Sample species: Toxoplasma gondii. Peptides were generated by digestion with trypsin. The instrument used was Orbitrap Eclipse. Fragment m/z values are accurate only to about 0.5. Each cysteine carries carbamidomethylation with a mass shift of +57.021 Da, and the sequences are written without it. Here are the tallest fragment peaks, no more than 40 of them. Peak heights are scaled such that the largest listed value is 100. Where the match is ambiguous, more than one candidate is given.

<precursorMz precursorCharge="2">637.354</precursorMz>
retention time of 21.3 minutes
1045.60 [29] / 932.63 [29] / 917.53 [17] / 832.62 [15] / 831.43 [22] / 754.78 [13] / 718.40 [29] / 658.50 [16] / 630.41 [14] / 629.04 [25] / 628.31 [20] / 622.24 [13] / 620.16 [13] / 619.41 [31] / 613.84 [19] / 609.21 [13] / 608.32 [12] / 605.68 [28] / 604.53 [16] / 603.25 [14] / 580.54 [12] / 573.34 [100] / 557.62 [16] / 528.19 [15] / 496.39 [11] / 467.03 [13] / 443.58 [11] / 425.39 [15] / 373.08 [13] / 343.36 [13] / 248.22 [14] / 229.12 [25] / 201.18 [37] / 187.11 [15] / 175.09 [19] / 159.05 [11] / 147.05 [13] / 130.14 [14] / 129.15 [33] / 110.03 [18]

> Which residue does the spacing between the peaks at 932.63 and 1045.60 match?
gap=112.97; residue=leucine or isoleucine (L/I); residue mass=113.08

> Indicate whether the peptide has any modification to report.
No modifications to list.

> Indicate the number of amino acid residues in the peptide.
It has 11 residues.

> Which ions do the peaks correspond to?
y1 at 147.05, y5 at 603.25, y6 at 718.40, y7 at 831.43, y8 at 932.63, y8²⁺ at 467.03, y9 at 1045.60, b2 at 229.12, y1-H2O at 129.15, a2 at 201.18, prec-H2O²⁺ at 628.31, y7 M+1 at 832.62

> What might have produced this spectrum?
EVLTIDEQAKK [confident]

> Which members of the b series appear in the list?
b2.